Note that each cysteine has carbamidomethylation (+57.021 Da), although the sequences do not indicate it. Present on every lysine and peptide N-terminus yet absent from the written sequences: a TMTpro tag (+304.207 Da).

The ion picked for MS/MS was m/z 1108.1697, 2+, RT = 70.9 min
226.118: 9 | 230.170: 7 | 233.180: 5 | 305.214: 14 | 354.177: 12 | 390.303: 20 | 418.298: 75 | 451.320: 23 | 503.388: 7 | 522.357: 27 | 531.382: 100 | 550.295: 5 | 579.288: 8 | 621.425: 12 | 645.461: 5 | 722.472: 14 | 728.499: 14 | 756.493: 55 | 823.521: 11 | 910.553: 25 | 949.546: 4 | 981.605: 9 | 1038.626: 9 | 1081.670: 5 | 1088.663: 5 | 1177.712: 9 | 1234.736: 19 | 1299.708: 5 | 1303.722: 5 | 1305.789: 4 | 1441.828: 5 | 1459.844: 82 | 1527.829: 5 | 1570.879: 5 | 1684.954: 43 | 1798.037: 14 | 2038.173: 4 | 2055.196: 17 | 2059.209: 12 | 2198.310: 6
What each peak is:
y1: 451.320
y2: 522.357
y3: 621.425
y4: 722.472
y5: 823.521
y6: 910.553
y9: 1177.712
y10: 1234.736
y12: 1459.844
y14: 1684.954
y15: 1798.037
b1: 418.298
b2: 531.382
b4: 756.493
b6: 981.605
b7: 1038.626
b10: 1305.789
y8-H2O: 1088.663
y12-H2O: 1441.828
y13-NH3: 1570.879
a1: 390.303
a2: 503.388
a4: 728.499
int. PQ: 226.118
int. QPQ: 354.177
int. PQGAPV: 550.295
int. PQPQGA: 579.288
tag ion: 305.214
Plausible peptides:
  ILPQPQGAPVSTTVAK - almost certain, 99%
Modified residues: only the fixed ones; Elemental formula: C88[13C]14H173N21[15N]4O28; Error: +0.7 ppm; Bond coverage: 11 of 15; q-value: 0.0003; Measured neutral mass: 2214.325 Da

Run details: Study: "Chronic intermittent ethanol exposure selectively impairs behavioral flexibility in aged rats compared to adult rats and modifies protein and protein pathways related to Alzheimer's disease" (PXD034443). The sample is from Rattus norvegicus. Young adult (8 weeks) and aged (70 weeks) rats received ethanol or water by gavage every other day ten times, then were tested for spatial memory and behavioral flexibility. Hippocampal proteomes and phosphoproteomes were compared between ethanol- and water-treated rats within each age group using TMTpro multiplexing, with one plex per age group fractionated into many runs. The sample: material: hippocampus; time: aged (70 weeks old at start); tmt mix: ethanol gavage and water gavage rats; fraction: 15. Cleavage enzyme: trypsin. Note that the instrument was Q Exactive HF.